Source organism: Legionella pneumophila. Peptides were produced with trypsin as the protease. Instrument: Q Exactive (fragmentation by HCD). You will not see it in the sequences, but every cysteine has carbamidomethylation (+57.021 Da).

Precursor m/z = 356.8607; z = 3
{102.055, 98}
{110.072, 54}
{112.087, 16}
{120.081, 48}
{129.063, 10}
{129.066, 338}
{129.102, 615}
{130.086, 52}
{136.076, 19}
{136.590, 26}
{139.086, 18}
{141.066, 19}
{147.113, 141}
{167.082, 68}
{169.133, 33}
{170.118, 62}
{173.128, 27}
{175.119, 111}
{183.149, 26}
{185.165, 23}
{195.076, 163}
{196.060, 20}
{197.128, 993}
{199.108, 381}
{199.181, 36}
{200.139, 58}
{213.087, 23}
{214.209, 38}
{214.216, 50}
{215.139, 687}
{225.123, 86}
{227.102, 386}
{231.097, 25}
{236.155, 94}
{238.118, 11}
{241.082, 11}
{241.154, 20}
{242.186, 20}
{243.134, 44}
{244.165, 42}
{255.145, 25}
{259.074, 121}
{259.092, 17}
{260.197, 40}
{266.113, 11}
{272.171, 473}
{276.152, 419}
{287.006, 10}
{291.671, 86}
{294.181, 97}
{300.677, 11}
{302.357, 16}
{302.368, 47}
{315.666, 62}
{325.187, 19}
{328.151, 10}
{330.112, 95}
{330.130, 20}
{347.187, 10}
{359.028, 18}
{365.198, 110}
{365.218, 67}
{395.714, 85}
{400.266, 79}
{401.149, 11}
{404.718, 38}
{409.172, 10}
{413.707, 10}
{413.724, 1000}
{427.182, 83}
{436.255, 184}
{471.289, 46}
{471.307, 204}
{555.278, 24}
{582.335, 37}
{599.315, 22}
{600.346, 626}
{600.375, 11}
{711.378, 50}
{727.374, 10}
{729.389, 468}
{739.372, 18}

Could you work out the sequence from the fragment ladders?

Precursor at m/z 356.8607 and 3+, hence neutral mass 1067.560 Da.

y ions: C-terminus first, starting mass water plus a proton (19.018):
y1 175.119: +156.101 = R
y2 272.171: +97.052 = P
y3 400.266: +128.095 = K
y4 471.307: +71.041 = A
y5 600.346: +129.039 = E
y6 729.389: +129.043 = E
Subtract the last y ion from the whole peptide (MH+): 339.18 = a gap, not read here

Partial sequence: [339.18]EEAKPR.

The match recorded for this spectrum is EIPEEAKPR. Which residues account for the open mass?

Gap 339.18 -> EIP (339.179)
Peptide mass: 1067.561 Da (calculated).

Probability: 99%
Peak identities: {"175.119": "y1", "272.171": "y2", "136.590": "y2(2+)", "400.266": "y3", "471.307": "y4", "236.155": "y4(2+)", "600.346": "y5", "300.677": "y5(2+)", "729.389": "y6", "365.198": "y6(2+)", "413.724": "y7(2+)", "276.152": "y7(3+)", "243.134": "b2", "255.145": "y2-NH3", "582.335": "y5-H2O", "291.671": "y5-H2O(2+)", "711.378": "y6-H2O", "404.718": "y7-H2O(2+)", "225.123": "b2-H2O", "102.055": "a1", "215.139": "a2", "199.108": "int PE-CO", "200.139": "int AK", "227.102": "int PE", "231.097": "int EE-CO", "241.082": "int EE-H2O", "259.092": "int EE", "330.130": "int EEA", "427.182": "int PEEA", "555.278": "int PEEAK", "112.087": "immonium R-NH3"}